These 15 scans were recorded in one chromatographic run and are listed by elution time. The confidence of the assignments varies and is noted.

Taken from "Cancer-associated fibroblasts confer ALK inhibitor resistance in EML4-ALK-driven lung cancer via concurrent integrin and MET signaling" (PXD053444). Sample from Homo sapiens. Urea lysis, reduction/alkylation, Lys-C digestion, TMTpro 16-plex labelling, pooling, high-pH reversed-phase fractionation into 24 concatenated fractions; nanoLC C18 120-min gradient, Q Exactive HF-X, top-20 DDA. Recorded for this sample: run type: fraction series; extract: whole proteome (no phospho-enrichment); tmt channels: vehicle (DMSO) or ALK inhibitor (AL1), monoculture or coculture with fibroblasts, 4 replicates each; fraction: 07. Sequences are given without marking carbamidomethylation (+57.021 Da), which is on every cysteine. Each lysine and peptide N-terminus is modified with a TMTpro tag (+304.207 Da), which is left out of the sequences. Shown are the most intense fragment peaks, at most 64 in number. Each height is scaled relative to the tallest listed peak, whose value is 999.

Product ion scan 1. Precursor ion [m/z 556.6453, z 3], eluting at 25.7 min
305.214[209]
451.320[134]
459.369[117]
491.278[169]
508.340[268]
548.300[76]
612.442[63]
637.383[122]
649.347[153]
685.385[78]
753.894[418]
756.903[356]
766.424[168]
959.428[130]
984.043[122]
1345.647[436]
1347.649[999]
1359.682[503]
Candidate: GEGTPREEGK
Posterior probability: 99%
Mods: only the fixed ones
Calculated monoisotopic mass: 1666.9135 Da
Intensity explained: 29%
Cleavages seen: 7 of 9
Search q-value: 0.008
Species: Homo sapiens
Assignments: y1 451.320, y2 508.340, y3 637.383, y4 766.424, b2 491.278, b3 548.300, b4 649.347, tag ion 305.214

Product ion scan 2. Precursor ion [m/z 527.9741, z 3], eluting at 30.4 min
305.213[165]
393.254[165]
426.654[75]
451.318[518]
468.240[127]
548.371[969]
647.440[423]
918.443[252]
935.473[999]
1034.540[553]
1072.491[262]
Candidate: RETEDVPK
Posterior probability: 90%
Mods: only the fixed ones
Calculated monoisotopic mass: 1580.9019 Da
Intensity explained: 89%
Cleavages seen: 3 of 7
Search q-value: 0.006
Species: Homo sapiens
Assignments: y1 451.318, y2 548.371, y3 647.440, b5 935.473, b5++ 468.240, b6 1034.540, b5-NH3 918.443, tag ion 305.213

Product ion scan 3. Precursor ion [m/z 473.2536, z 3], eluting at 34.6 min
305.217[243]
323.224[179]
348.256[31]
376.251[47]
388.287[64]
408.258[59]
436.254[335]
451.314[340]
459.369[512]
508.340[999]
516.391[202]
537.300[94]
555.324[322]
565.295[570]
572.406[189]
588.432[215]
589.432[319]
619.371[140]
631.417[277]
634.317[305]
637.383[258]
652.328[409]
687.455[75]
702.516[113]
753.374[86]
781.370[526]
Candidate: MESEEGK
Posterior probability: 99%
Mods: only the fixed ones
Calculated monoisotopic mass: 1416.7416 Da
Intensity explained: 55%
Cleavages seen: 5 of 6
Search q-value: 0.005
Species: Homo sapiens
Assignments: y2 508.340, y3 637.383, b1 436.254, b2 565.295, b3 652.328, b4 781.370, y3-H2O 619.371, b3-H2O 634.317, a1 408.258, a2 537.300, a4 753.374

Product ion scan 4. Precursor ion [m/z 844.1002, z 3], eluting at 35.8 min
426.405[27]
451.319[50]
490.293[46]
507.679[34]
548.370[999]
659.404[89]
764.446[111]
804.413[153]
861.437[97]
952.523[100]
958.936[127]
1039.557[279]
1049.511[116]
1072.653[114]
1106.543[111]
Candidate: GQGEQGSTGGTNISSTSEPK
Posterior probability: 99%
Mods: only the fixed ones
Calculated monoisotopic mass: 2529.2804 Da
Intensity explained: 88%
Cleavages seen: 10 of 19
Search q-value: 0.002
Species: Homo sapiens
Assignments: y1 451.319, y2 548.370, y4 764.446, y6 952.523, y7 1039.557, b2 490.293, b5 804.413, b6 861.437, b8 1049.511, b9 1106.543, y3-H2O 659.404

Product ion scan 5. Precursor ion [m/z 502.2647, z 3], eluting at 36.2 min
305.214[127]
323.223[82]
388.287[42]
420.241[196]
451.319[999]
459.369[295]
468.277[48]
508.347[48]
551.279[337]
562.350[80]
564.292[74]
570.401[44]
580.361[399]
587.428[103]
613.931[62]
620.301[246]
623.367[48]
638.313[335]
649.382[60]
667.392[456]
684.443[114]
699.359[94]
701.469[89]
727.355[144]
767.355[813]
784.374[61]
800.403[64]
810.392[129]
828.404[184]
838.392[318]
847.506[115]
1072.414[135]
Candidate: DMSEASEK
Posterior probability: 99%
Mods: only the fixed ones
Calculated monoisotopic mass: 1503.7736 Da
Intensity explained: 71%
Cleavages seen: 7 of 7
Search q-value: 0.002
Species: Homo sapiens
Assignments: y1 451.319, y2 580.361, y3 667.392, b1 420.241, b2 551.279, b3 638.313, b4 767.355, b5 838.392, y2-H2O 562.350, y3-H2O 649.382, b3-H2O 620.301, a5 810.392, tag ion 305.214

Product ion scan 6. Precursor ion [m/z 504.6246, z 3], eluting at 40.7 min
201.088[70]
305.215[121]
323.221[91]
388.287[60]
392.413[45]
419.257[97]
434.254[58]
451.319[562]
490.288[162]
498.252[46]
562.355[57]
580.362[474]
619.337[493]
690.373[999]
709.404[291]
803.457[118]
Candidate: NAEALEEK
Posterior probability: 99%
Mods: only the fixed ones
Calculated monoisotopic mass: 1510.8488 Da
Intensity explained: 88%
Cleavages seen: 6 of 7
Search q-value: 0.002
Species: Homo sapiens
Assignments: y1 451.319, y2 580.362, y3 709.404, b1 419.257, b3 619.337, b4 690.373, b5 803.457, y2-H2O 562.355, internal AE 201.088, tag ion 305.215

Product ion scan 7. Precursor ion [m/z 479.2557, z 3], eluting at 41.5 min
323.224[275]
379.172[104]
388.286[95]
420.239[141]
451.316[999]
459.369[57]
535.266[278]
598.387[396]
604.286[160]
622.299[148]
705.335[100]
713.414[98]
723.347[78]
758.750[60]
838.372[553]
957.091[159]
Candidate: DDSTDFK
Posterior probability: 99%
Mods: only the fixed ones
Calculated monoisotopic mass: 1434.7488 Da
Intensity explained: 80%
Cleavages seen: 6 of 6
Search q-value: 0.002
Species: Homo sapiens
Assignments: y1 451.316, y2 598.387, y3 713.414, b1 420.239, b2 535.266, b3 622.299, b4 723.347, b5 838.372, b3-H2O 604.286, b4-H2O 705.335

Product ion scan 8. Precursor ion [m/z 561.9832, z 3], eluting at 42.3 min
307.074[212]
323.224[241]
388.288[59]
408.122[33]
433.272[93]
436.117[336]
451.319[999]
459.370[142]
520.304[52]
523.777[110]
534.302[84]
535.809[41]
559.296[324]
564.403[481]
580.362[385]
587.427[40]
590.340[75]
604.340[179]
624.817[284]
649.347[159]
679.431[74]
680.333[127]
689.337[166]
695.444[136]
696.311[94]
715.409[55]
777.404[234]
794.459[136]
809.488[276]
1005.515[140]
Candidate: QSEQLDVEK
Posterior probability: 99%
Mods: only the fixed ones
Calculated monoisotopic mass: 1682.9336 Da
Intensity explained: 39%
Cleavages seen: 8 of 8
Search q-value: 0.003
Species: Homo sapiens
Assignments: y1 451.319, y2 580.362, y3 679.431, y4 794.459, b1 433.272, b2 520.304, b3 649.347, b4 777.404, b6 1005.515

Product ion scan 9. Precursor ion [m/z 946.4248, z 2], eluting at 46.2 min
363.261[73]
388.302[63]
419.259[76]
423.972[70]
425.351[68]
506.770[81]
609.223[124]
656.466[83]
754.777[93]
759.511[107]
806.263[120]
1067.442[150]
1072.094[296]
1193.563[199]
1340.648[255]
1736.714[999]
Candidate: NYQDMVVEGCGCR
Posterior probability: 90%
Mods: only the fixed ones
Calculated monoisotopic mass: 1890.8347 Da
Intensity explained: 21%
Cleavages seen: 4 of 12
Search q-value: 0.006
Species: Homo sapiens
Assignments: y5 609.223, y9 1067.442, b1 419.259, b9 1340.648

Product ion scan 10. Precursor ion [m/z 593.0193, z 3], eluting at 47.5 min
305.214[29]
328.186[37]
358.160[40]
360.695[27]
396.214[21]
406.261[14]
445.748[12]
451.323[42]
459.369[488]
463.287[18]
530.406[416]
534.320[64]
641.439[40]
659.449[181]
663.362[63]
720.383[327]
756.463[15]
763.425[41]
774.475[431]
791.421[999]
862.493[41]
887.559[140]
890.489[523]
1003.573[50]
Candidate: no peptide assigned

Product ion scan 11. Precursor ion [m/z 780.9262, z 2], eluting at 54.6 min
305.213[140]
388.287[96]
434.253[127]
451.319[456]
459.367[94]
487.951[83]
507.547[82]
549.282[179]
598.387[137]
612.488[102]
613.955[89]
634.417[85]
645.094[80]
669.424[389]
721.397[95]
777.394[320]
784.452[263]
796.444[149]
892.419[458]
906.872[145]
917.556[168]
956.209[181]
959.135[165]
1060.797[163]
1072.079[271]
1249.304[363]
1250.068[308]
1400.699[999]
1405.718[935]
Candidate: EDLDDAFK
Posterior probability: 99%
Mods: only the fixed ones
Calculated monoisotopic mass: 1559.8328 Da
Intensity explained: 35%
Cleavages seen: 6 of 7
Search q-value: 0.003
Species: Homo sapiens
Assignments: y1 451.319, y2 598.387, y3 669.424, y4 784.452, b1 434.253, b2 549.282, b4 777.394, b5 892.419, tag ion 305.213

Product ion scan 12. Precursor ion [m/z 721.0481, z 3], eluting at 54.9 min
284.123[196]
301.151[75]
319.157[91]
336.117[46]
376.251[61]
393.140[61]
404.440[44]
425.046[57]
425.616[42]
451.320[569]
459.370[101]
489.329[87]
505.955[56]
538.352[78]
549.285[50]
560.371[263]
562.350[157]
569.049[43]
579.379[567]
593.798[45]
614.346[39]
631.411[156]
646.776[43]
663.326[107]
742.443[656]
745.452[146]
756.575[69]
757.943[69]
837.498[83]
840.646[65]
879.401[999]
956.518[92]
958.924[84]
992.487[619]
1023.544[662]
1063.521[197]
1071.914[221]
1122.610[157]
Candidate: DENTDIAENLYQK
Posterior probability: 99%
Mods: only the fixed ones
Calculated monoisotopic mass: 2160.1196 Da
Intensity explained: 55%
Cleavages seen: 8 of 12
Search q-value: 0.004
Species: Homo sapiens
Assignments: y1 451.320, y2 579.379, y3 742.443, b2 549.285, b3 663.326, b5 879.401, b6 992.487, b7 1063.521, y2-NH3 562.350

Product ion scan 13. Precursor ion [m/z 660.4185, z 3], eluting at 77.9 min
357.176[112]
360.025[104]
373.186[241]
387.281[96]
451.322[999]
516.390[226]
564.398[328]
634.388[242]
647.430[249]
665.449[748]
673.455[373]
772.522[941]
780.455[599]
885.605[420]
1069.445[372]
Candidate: ALLAVIGADSVTLK
Posterior probability: 90%
Mods: only the fixed ones
Calculated monoisotopic mass: 1978.2324 Da
Intensity explained: 65%
Cleavages seen: 6 of 13
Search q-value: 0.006
Species: Homo sapiens
Assignments: y1 451.322, y2 564.398, y3 665.449, b4 673.455, b5 772.522, b6 885.605, internal IGAD 357.176

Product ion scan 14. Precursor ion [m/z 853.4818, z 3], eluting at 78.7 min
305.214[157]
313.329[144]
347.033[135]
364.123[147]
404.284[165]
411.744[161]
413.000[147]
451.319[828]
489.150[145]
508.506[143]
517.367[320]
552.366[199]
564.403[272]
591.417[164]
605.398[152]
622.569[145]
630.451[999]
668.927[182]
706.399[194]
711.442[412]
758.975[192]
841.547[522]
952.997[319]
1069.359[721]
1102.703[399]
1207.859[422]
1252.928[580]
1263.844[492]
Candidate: VILPNFLANGGDGFQM(+15.99)IK
Posterior probability: 90%
Mods: oxidation on M16
Calculated monoisotopic mass: 2557.4224 Da
Intensity explained: 41%
Cleavages seen: 7 of 17
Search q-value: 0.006
Species: Homo sapiens
Assignments: y1 451.319, y2 564.403, y3 711.442, b1 404.284, b2 517.367, b3 630.451, b5 841.547, tag ion 305.214

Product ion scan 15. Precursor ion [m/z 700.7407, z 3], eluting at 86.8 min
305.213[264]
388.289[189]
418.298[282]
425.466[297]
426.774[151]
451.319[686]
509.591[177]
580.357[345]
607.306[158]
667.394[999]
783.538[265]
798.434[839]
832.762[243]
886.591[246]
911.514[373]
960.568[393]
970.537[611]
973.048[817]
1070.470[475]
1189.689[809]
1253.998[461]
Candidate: LIRLMEEIMSEK
Posterior probability: 99%
Mods: only the fixed ones
Calculated monoisotopic mass: 2099.1980 Da
Intensity explained: 54%
Cleavages seen: 6 of 11
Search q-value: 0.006
Species: Homo sapiens
Assignments: y1 451.319, y2 580.357, y3 667.394, y4 798.434, y5 911.514, b1 418.298, b7 1189.689, b4-NH3 783.538, tag ion 305.213